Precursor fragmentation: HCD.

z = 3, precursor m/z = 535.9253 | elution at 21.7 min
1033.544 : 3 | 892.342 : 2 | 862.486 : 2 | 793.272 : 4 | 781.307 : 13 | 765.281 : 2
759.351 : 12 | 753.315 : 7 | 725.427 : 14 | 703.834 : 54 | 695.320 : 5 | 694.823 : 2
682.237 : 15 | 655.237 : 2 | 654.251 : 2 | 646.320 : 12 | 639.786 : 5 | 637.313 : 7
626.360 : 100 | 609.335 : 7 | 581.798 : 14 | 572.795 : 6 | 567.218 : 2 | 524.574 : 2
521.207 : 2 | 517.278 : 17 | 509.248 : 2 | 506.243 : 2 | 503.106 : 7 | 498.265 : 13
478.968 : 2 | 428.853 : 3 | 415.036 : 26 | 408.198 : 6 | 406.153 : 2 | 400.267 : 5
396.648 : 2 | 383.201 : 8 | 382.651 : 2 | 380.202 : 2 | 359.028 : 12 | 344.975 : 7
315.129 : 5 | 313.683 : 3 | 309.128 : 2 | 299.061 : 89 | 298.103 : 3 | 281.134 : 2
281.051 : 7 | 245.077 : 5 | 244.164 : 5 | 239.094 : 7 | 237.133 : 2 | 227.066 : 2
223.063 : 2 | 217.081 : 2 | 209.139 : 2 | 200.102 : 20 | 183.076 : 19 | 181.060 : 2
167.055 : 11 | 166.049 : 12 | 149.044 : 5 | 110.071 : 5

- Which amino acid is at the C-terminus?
  Lysine (K).

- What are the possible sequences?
  AQDEEGGGHVPERPK
Conf.: 0.99

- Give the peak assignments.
  y2 (244.164); y3 (400.267); y5 (626.360); y5++ (313.683); y6 (725.427); y7 (862.486); y10 (1033.544); y10++ (517.278); y11++ (581.798); y12++ (646.320); y13++ (703.834); b2 (200.102); b3 (315.129); y5-NH3 (609.335); y11-H2O++ (572.795); y12-H2O++ (637.313); y13-H2O++ (694.823); y13-NH3++ (695.320); y14-NH3++ (759.351); b2-NH3 (183.076); b3-NH3 (298.103); int. HV-CO (209.139); int. DE-CO (217.081); int. DE-H2O (227.066); int. HV (237.133); int. DE (245.077); int. GGGH (309.128); int. PER (383.201); immonium H (110.071)

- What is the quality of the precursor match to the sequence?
  Theoretical m/z 535.9254; mass error -0.1 ppm.

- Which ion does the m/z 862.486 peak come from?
  The annotation at m/z 862.486 is y7, which stands for the last 7 residues (HVPERPK), charge 1+.

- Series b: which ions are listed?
  b2 and b3.